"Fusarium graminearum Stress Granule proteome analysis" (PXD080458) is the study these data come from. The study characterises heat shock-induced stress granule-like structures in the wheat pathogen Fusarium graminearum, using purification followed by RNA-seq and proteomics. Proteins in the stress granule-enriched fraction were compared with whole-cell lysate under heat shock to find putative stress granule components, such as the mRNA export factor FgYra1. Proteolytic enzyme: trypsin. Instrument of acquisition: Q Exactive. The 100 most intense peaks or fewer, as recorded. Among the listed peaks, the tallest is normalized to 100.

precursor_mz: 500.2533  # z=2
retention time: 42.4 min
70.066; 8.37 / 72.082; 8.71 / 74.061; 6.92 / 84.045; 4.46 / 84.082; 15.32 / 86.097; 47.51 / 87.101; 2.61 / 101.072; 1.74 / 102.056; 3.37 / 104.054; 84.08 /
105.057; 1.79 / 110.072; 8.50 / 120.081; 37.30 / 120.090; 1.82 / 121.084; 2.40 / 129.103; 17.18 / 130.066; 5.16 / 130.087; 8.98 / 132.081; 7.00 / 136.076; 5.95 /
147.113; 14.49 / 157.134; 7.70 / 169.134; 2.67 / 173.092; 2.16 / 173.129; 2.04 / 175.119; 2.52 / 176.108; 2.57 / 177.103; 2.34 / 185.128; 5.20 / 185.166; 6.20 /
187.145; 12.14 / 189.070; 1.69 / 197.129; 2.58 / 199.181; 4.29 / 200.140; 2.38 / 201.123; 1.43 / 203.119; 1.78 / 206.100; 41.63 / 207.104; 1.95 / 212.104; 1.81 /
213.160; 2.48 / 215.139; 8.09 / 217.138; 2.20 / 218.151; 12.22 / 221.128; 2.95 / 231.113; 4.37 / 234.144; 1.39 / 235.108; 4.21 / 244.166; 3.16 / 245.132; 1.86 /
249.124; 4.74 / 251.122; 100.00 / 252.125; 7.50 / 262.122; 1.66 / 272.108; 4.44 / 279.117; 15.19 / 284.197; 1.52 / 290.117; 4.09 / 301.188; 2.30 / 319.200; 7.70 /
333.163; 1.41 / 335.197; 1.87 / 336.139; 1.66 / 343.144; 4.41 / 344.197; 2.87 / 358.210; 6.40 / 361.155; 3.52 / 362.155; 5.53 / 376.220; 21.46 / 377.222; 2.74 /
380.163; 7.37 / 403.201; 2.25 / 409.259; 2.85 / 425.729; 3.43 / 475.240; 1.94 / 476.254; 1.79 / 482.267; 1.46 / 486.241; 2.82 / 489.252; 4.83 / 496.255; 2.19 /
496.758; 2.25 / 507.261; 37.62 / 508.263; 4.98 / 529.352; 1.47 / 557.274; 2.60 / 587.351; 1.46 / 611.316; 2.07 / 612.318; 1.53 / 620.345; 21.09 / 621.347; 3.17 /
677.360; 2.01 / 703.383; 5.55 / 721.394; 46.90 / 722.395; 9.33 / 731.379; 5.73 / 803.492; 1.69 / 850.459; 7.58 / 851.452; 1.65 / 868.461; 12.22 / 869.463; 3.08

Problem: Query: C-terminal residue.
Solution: Lysine (K)

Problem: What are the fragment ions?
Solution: 147.113 y1, 218.151 y2, 319.200 y3, 376.220 y4, 507.261 y5, 620.345 y6, 721.394 y7, 868.461 y8, 279.117 b2, 380.163 b3, 129.103 y1-H2O, 130.087 y1-NH3, 200.140 y2-H2O, 201.123 y2-NH3, 301.188 y3-H2O, 358.210 y4-H2O, 489.252 y5-H2O, 703.383 y7-H2O, 850.459 y8-H2O, 425.729 y8-H2O++, 362.155 b3-H2O, 475.240 b4-H2O, 251.122 a2, 173.092 int. TA, 187.145 int. TI-CO, 189.070 int. MG, 197.129 int. TI-H2O, 215.139 int. TI, 217.138 int. IM-CO, 221.128 int. FT-CO, 231.113 int. FT-H2O, 245.132 int. IM, 249.124 int. FT, 272.108 int. MGT-H2O, 290.117 int. MGT, 361.155 int. MGTA, 403.201 int. TIMG, 74.061 imm. T, 84.082 imm. K-NH3, 86.097 imm. L/I, 104.054 imm. M, 120.081 imm. F, 87.101 imm. L/I 13C, 105.057 imm. M 13C, 121.084 imm. F 13C, 252.125 a2 13C, 377.222 y4 13C, 508.263 y5 13C, 621.347 y6 13C, 722.395 y7 13C, 869.463 y8 13C

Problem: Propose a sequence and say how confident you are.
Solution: MFTIMGTAK
Match confidence: almost certain, 99%

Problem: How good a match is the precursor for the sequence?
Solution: The error is -0.9 ppm, given a calculated m/z of 500.2537.

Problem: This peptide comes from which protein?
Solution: UDP-galactose transporter homolog 1 (FUG_LOCUS245008, A0A4E9DVK1, Gibberella zeae), residues 477 to 485; the same sequence is also encoded elsewhere (other genes: 1).